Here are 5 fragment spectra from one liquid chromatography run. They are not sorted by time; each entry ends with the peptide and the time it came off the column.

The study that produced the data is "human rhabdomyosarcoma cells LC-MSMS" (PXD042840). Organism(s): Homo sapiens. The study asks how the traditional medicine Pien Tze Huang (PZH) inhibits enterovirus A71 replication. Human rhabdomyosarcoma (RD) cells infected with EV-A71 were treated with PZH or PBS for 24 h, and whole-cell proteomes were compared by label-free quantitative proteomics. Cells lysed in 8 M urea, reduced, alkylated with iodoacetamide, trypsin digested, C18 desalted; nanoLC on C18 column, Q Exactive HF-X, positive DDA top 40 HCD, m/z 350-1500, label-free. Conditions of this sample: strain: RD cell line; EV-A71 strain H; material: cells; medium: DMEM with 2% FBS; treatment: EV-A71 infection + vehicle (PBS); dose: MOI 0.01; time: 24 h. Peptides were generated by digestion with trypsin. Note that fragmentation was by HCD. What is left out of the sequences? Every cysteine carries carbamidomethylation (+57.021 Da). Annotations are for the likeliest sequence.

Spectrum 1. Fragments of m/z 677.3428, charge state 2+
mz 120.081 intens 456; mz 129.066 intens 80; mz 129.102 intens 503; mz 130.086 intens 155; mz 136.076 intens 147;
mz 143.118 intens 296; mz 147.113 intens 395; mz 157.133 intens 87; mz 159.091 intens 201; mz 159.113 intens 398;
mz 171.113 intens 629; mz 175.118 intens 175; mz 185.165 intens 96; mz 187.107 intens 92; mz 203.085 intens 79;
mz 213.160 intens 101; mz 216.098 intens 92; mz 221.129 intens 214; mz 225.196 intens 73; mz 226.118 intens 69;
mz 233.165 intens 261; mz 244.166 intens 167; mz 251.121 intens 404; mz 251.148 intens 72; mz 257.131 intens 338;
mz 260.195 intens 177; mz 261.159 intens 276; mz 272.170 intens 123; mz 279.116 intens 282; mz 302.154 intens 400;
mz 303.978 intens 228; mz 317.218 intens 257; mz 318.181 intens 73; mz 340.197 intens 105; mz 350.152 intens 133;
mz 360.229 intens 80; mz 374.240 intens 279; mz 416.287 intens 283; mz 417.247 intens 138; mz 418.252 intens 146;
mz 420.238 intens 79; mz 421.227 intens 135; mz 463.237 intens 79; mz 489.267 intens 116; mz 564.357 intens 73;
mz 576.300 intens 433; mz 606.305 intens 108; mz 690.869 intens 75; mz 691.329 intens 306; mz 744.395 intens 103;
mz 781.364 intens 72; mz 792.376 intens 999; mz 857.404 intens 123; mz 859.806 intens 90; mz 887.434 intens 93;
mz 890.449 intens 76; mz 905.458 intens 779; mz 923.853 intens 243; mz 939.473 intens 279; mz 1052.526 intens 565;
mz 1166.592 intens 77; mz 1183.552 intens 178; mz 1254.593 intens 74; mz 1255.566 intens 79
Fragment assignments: y7 (792.376) | y8 (905.458) | b2 (171.113) | y9 (1052.526) | y1-H2O (129.102) | imm F (120.081) | y5 (576.300) | int MF-CO (251.121) | b3 (302.154) | y1 (147.113) | y6 (691.329) | a2 (143.118) | int MF (279.116) | y3 (374.240) | int FL (261.159) | int FL-CO (233.165) | y2 (260.195) | y1-NH3 (130.086) | int AMF (350.152) | y4 (489.267) | int AMFL (463.237) | int AM (203.085) | y11 (1254.593)
Assignment: VAMFLTDSN(+0.98)NIK (fairly confident, 95%)
tR = 48.5 min

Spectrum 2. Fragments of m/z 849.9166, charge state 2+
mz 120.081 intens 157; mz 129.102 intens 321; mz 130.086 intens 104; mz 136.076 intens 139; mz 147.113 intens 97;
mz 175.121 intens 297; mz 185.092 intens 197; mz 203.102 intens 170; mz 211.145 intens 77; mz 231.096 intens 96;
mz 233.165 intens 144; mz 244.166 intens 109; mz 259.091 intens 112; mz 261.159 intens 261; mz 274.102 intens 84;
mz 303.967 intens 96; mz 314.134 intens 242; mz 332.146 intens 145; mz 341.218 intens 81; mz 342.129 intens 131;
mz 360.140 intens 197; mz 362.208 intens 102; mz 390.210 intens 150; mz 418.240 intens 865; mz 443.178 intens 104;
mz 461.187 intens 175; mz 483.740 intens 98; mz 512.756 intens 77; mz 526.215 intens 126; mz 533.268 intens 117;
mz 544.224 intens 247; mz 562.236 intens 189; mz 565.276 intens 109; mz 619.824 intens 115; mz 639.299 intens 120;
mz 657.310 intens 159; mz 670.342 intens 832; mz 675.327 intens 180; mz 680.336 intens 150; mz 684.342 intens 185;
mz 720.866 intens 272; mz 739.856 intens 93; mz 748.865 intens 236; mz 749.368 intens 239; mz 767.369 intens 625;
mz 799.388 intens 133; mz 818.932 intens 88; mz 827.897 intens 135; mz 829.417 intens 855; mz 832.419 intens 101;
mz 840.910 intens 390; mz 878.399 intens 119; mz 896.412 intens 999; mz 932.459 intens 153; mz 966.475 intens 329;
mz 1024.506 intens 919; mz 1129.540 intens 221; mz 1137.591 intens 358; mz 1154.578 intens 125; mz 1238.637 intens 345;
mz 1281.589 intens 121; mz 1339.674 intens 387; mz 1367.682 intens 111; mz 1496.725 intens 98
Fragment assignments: y8 (896.412) | y9 (1024.506) | y4 (418.240) | y7 (767.369) | prec-H2O++ (840.910) | y10 (1137.591) | y11 (1238.637) | y1 (175.121) | b5-H2O (544.224) | b3-H2O (314.134) | y13++ isotope (749.368) | y13++ (748.865) | b2-H2O (185.092) | int TEE (360.140) | b5 (562.236) | y12++ (684.342) | b6 (675.327) | b4 (461.187) | b2 (203.102) | b6-H2O (657.310) | imm F (120.081) | b8 (932.459) | y6 (680.336) | b3 (332.146) | y14++ (799.388) | int TEE-H2O (342.129) | b11 (1281.589) | y8-H2O (878.399) | y5 (533.268) | y11++ (619.824) | int EE (259.091) | y12 (1367.682) | b4-H2O (443.178) | y13 (1496.725) | int TE (231.096) | y13-H2O++ (739.856) | y9++ (512.756)
Assignment: TTEETLKESFDGSVR (confident, 99%)
tR = 44.8 min

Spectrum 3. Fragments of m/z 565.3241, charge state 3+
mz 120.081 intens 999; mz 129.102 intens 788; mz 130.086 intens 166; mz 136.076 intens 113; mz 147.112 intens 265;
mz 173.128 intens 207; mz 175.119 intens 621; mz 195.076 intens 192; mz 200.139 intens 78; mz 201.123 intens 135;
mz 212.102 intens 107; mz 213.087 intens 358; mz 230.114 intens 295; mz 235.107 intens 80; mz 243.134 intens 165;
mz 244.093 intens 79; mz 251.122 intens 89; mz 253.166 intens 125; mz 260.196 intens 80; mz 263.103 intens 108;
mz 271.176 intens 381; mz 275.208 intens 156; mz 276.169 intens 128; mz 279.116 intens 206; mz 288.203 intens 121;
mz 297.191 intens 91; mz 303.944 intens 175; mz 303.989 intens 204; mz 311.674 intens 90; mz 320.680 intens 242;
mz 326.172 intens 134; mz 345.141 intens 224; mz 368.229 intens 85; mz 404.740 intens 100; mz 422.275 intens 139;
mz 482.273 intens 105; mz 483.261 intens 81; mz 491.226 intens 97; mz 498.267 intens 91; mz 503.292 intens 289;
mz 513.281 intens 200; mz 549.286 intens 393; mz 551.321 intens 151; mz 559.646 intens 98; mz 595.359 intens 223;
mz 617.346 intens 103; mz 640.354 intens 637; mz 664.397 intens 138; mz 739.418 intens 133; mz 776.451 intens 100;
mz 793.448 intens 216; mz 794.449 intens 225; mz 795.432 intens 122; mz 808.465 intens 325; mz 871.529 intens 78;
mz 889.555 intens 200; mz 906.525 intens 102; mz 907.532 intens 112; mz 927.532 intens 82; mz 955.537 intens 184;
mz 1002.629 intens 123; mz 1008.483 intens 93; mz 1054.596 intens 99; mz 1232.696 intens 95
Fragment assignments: imm F (120.081) | y5 (640.354) | y1 (175.119) | y2-NH3 (271.176) | b7 (808.465) | y4 (503.292) | y5++ (320.680) | b5 (595.359) | b8 (955.537) | int PDI (326.172) | y6 (739.418) | b2-NH3 (253.166) | y2 (288.203) | b4 (482.273) | b7++ (404.740) | b9 (1054.596) | prec-NH3+++ (559.646) | y5-H2O++ (311.674)
Assignment: IRPDIVNFVHTNLR (confident, 99%)
tR = 47.6 min

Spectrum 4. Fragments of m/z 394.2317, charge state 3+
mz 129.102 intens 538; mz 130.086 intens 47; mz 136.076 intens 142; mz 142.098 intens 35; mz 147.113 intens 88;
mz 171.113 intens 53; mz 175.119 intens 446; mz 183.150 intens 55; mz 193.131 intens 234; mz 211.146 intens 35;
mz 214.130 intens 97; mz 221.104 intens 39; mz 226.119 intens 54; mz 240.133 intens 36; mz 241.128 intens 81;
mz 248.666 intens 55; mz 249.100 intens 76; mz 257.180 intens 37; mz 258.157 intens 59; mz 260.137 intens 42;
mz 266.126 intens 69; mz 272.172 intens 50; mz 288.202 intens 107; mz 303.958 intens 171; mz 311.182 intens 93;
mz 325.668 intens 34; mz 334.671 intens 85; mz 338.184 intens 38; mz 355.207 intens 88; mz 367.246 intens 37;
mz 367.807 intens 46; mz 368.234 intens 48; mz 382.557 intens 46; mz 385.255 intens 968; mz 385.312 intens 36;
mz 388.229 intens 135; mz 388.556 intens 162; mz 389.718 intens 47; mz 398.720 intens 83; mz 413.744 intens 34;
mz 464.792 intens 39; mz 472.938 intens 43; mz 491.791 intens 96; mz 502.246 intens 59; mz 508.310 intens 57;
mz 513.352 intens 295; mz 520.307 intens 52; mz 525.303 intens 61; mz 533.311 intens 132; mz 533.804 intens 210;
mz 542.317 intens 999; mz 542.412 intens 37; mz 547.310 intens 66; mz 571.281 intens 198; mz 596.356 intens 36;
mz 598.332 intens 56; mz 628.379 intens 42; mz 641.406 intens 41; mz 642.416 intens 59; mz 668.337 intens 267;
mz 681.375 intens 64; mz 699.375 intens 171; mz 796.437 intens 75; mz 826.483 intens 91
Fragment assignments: y9++ (542.317) | y3 (385.255) | y1 (175.119) | y4 (513.352) | b6 (668.337) | y3++ (193.131) | y9-NH3++ (533.804) | prec-NH3+++ (388.556) | prec-H2O+++ (388.229) | y9-H2O++ (533.311) | y2 (288.202) | y8++ (491.791) | y7 (826.483) | b3 (355.207) | b6++ (334.671) | b7++ (398.720) | b7 (796.437) | int TR (258.157) | y4-NH3++ (248.666) | int PL-CO (183.150) | a2 (171.113) | y3-NH3 (368.234) | b7-H2O++ (389.718) | y5 (628.379) | b3-NH3 (338.184) | y3-H2O (367.246) | y4++ (257.180) | int PL (211.146) | b6-H2O++ (325.668) | y7++ (413.744)
Assignment: PTRPTDKPLR (confident, 99%)
tR = 12.0 min

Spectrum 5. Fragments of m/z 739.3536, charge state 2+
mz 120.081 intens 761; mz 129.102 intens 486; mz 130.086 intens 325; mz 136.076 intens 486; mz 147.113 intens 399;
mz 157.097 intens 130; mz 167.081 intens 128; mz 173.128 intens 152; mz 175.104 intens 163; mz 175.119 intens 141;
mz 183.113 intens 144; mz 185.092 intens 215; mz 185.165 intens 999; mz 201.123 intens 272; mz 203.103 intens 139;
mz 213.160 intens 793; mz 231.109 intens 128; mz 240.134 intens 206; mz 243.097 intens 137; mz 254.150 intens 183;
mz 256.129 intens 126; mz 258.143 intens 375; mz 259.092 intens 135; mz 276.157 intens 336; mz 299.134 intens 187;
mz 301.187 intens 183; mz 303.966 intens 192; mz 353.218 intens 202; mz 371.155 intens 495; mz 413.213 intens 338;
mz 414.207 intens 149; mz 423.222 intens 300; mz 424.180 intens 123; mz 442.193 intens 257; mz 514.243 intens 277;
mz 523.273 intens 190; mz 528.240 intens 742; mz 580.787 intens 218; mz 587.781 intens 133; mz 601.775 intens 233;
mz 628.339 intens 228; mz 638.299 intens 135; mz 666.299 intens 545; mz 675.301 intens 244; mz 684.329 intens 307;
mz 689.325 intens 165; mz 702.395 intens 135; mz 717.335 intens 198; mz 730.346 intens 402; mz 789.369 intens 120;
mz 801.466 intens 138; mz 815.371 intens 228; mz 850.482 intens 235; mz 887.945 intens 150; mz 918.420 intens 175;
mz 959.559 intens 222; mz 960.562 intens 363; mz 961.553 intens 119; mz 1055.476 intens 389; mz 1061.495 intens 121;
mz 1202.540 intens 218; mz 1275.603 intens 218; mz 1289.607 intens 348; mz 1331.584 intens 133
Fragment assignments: imm F (120.081) | b9++ (528.240) | b11++ (666.299) | y1-H2O (129.102) | prec-H2O++ (730.346) | y1 (147.113) | b9 (1055.476) | y2-H2O (258.143) | y2 (276.157) | y1-NH3 (130.086) | y3 (423.222) | int SL (201.123) | b10++ (601.775) | y9++ (580.787) | y10 (1275.603) | b10 (1202.540) | b2-H2O (185.092) | y8++ (523.273) | b8 (918.420) | y5 (689.325) | int SL-CO (173.128) | y6-H2O++ (414.207) | int SL-H2O (183.113) | b2 (203.103) | y10++ (638.299) | b11 (1331.584) | b7 (789.369)
Assignment: TTDDSLREHFEK (confident, 99%)
tR = 61.3 min